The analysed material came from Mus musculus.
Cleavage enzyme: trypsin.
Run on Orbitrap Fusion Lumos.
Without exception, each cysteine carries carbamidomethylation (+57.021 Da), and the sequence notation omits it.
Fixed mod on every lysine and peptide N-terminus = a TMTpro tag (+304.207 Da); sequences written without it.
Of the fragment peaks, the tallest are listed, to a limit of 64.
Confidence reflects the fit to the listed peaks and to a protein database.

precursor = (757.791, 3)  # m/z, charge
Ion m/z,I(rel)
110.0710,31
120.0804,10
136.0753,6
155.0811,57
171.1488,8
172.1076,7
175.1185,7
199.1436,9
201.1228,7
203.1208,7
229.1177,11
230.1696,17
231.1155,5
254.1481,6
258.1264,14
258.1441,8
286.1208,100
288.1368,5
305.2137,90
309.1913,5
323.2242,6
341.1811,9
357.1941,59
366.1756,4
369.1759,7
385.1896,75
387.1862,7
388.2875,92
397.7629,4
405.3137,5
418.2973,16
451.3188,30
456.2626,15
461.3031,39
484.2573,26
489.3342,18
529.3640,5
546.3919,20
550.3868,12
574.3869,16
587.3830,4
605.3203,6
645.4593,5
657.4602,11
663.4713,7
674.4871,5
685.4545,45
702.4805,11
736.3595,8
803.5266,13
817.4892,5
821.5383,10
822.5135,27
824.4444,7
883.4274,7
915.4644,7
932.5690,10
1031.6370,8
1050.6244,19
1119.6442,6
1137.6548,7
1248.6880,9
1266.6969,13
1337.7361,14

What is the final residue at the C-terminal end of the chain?
Lysine (K).

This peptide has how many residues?
16 residues in total.

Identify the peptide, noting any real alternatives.
- IAPVHIDSEAISALVK, 99%

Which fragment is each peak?
whole tag 305.2137
b4 685.4545
immonium H 110.0710
y1 451.3188
b5 822.5135
b7 1050.6244
b2 489.3342
b1 418.2973
b10 1337.7361
y5-H2O 803.5266
b9 1266.6969
y2 550.3868
a4 657.4602
y5 821.5383
b9-H2O 1248.6880
b8 1137.6548
y3 663.4713
b8-H2O 1119.6442
y3-H2O 645.4593
HID internal 366.1756

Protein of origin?
Sister chromatid cohesion protein PDS5 homolog A (Pds5a, Q6A026), residues 617 to 632.

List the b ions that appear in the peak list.
b1, b2, b4, b5, b7, b8, b9 and b10.